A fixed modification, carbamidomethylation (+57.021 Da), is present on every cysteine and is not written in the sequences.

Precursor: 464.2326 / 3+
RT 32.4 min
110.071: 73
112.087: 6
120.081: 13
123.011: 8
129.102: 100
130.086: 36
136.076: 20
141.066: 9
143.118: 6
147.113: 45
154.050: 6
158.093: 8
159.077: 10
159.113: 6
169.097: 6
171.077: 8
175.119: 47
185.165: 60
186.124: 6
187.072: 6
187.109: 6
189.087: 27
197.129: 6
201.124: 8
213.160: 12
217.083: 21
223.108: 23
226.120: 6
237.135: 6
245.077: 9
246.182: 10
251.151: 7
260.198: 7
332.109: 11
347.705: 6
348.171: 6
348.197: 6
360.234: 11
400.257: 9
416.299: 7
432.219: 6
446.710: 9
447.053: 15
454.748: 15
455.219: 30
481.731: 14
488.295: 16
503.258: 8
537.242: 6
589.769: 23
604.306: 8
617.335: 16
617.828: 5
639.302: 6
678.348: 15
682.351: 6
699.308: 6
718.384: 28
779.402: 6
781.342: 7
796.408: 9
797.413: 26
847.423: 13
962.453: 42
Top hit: LVSEDETEQGKR (very high)
Monoisotopic mass: 1389.6736 Da
Intensity explained: 31%
Cleavages seen: 9 of 11
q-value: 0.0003
Neutral mass: 1389.676 Da
What each peak is:
mz,ion
175.119,y1
360.234,y3
488.295,y4
617.335,y5
718.384,y6
847.423,y7
962.453,y8
481.731,y8++
589.769,y10++
639.302,y11++
213.160,b2
158.093,y1-NH3
537.242,y9-H2O++
185.165,a2
332.109,int. SED
112.087,immonium R-NH3

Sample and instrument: Digest: trypsin. Acquisition details: instrument Orbitrap Exploris 480, fragmentation HCD.